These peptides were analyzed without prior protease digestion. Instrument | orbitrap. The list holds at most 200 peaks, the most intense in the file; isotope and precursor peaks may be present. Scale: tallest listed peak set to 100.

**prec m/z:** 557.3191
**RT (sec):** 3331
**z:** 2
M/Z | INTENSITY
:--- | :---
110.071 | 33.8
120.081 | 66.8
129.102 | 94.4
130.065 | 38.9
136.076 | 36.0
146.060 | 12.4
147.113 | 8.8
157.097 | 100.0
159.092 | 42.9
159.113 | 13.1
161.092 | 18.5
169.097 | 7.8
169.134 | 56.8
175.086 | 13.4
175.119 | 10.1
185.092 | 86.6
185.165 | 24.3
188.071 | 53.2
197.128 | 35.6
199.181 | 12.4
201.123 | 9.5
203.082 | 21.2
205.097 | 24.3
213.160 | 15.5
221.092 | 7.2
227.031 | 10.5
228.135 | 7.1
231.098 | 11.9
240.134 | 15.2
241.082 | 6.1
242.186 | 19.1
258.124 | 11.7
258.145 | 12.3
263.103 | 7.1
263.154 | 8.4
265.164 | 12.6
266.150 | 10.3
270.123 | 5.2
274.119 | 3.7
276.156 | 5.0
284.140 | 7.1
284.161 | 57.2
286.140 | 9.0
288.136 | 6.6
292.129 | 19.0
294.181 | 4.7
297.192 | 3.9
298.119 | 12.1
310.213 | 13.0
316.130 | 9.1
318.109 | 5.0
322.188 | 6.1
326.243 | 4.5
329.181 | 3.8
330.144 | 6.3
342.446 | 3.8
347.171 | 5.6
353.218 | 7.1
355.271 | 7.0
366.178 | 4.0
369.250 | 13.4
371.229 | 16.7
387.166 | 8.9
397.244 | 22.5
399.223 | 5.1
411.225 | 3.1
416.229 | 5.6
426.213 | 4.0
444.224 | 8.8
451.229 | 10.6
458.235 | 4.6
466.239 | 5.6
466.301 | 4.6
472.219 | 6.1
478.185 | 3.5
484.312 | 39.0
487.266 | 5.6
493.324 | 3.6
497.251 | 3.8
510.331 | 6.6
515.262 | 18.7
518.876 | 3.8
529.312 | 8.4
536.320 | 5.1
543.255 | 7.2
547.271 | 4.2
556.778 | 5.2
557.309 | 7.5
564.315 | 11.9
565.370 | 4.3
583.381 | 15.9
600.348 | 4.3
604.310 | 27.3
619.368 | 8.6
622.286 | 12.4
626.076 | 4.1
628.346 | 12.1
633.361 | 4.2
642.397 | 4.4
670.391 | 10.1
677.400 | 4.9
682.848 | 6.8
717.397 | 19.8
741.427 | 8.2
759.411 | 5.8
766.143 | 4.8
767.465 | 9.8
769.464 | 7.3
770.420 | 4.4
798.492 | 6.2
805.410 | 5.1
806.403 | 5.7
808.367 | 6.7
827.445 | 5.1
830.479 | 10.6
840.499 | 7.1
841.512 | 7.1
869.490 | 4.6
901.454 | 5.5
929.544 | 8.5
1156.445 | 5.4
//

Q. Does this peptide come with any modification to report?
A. No, there is none to report.

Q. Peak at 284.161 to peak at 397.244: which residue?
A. The difference is 113.083, which corresponds to leucine or isoleucine (L/I), residue mass 113.084.

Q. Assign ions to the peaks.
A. y(2) +AA at 161.092; y(3) +W at 347.171; y(5) +KE at 604.310; y(6) +I at 717.397; y(7) +I at 830.479; y(8) +V at 929.544; b(2) +SP at 185.092; b(3) +V at 284.161; b(4) +I at 397.244; b(5) +I at 510.331; b(7) +KE at 767.465; b(3)-H2O at 266.150; a(2) at 157.097; a(4) at 369.250; internal PVI at 310.213; internal VII at 326.243; internal IKE-H2O at 353.218; internal IIK at 355.271; internal IKE at 371.229; internal EWA at 387.166; internal KEW-H2O at 426.213; internal KEW at 444.224; internal IIKE at 484.312; internal KEWA at 515.262; internal IKEW at 557.309; immonium W at 159.092

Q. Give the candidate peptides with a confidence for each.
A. SPVIIKEWAA
P(correct): 99%

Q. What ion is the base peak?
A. m/z: 157.097 | Ion: a(2) | Description: the first 2 residues (SP), charge 1+, minus CO